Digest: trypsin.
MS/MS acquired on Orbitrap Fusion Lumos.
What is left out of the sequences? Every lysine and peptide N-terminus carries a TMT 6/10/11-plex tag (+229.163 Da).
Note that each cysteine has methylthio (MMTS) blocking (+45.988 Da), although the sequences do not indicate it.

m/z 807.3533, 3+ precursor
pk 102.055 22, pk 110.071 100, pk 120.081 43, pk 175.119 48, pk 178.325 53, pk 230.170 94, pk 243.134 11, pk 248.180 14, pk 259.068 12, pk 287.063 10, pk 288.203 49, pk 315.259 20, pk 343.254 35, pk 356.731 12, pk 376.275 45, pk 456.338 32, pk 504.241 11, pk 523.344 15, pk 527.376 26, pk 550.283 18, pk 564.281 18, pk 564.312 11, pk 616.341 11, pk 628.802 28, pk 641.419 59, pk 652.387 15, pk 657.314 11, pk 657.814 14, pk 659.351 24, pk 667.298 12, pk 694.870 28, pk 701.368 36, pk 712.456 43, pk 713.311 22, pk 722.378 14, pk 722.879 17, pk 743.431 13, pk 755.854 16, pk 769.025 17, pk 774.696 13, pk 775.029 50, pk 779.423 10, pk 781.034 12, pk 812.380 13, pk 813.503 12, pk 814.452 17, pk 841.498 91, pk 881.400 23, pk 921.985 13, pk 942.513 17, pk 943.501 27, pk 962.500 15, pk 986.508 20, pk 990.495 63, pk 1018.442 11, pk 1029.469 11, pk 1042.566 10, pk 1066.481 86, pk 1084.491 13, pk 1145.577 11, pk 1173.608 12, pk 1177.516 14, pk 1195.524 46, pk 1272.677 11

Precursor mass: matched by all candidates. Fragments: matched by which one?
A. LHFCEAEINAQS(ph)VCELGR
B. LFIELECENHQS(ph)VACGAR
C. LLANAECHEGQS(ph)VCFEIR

LLANAECHEGQS(ph)VCFEIR, choice C. Number of matched b and y ions: 2 for A, 2 for B and 15 for C.

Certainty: near certain, 99%
Fragment matches: y1 175.119, y2 288.203, y4 564.312, y5 713.311, y6 812.380, b1 343.254, b2 456.338, b3 527.376, b4 641.419, b5 712.456, b6 841.498, b7 990.495, b8 2+ 564.281, b9 2+ 628.802, b10 2+ 657.314, y7-H3PO4 881.400, y9-H3PO4 1066.481, y10-H3PO4 1195.524, b12-H3PO4 2+ 755.854, a1 315.259, a6 813.503, a7 962.500, prec-H3PO4 3+ 774.696, int. EI 243.134, int. CH-CO 259.068, int. CH 287.063, immonium E 102.055, immonium H 110.071, immonium F 120.081, cleaved tag 230.170, b10 2+ 13C 657.814